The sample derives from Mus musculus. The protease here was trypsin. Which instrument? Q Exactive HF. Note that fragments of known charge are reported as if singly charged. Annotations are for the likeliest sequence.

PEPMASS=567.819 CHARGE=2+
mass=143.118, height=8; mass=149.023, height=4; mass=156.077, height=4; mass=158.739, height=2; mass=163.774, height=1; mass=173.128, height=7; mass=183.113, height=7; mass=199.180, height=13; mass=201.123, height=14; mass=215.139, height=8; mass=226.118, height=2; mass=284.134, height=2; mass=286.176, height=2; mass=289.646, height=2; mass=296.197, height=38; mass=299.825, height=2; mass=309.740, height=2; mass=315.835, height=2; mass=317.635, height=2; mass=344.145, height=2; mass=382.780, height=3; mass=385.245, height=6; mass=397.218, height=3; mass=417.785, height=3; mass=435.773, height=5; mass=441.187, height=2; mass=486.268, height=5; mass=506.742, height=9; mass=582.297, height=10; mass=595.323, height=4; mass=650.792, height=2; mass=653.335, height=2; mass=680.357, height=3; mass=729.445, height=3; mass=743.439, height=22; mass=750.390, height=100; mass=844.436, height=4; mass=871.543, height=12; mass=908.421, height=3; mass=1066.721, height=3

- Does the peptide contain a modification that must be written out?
  No, none.

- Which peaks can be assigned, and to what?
  156.077 y1 +H; 284.134 y2 +Q; 397.218 y3 +L; 582.297 y6 +GGA; 653.335 y7 +A; 750.390 y8 +P; 201.123 b2 +VT; 385.245 b4 +LA; 183.113 b2-H2O; 296.197 b3-H2O; 173.128 a2; 215.139 internal TL; 226.118 internal PAG; 286.176 internal TLA

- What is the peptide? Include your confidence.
  VTLAPAGGALQH
Estimated confidence: firm, 99%
Other possibilities: -

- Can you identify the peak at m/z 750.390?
  Peak m/z 750.390 -> y8: the last 8 residues (PAGGALQH), charge 1+.

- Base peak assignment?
  The annotation at m/z 750.390 is y8, which stands for the last 8 residues (PAGGALQH), charge 1+.

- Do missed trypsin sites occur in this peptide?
  Missed sites: 0.